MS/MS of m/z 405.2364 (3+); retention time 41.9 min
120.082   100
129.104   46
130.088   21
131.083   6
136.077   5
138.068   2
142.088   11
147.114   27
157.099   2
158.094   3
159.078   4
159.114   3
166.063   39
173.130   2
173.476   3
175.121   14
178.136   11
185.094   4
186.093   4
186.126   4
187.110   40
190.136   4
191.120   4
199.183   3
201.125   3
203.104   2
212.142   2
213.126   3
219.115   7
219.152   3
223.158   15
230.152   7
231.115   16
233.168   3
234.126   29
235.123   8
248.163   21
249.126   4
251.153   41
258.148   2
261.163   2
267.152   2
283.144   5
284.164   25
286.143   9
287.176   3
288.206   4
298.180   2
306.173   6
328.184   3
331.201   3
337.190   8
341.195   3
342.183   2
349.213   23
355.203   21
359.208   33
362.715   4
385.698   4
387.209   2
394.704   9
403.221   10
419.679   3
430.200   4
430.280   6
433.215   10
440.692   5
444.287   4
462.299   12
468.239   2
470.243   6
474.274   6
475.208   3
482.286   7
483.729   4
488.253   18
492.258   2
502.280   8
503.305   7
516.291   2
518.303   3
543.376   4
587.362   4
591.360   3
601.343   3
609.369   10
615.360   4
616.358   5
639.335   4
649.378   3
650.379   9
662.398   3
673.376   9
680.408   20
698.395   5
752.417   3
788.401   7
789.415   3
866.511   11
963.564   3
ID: IHPK[+58.0055]AFLTTK
Confidence: 0.75
Not ruled out: none found
Fragment ions:
120.082  imm(F)
129.104  y1-H2O
130.088  y1-NH3
147.114  y1
223.158  a2
230.152  y2-H2O
248.163  y2
251.153  b2
331.201  y3-H2O
349.213  y3
355.203  internal PK[+58.0055]A
444.287  y4-H2O
462.299  y4
482.286  y8++
518.303  internal K[+58.0055]AFL
591.360  y5-H2O
609.369  y5
615.360  internal PK[+58.0055]AFL
662.398  y6-H2O
680.408  y6
752.417  b6
866.511  y7
963.564  y8

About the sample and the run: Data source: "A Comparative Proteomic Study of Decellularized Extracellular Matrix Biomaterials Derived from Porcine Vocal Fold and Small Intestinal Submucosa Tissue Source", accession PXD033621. The sample under study is from Sus scrofa. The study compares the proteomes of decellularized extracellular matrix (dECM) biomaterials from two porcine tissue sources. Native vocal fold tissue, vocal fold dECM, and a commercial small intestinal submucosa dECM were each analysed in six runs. Experimental condition: material: small intestinal submucosa; treatment: decellularized (commercial). Digestion protease: trypsin. Instrument for these spectra: Orbitrap Fusion.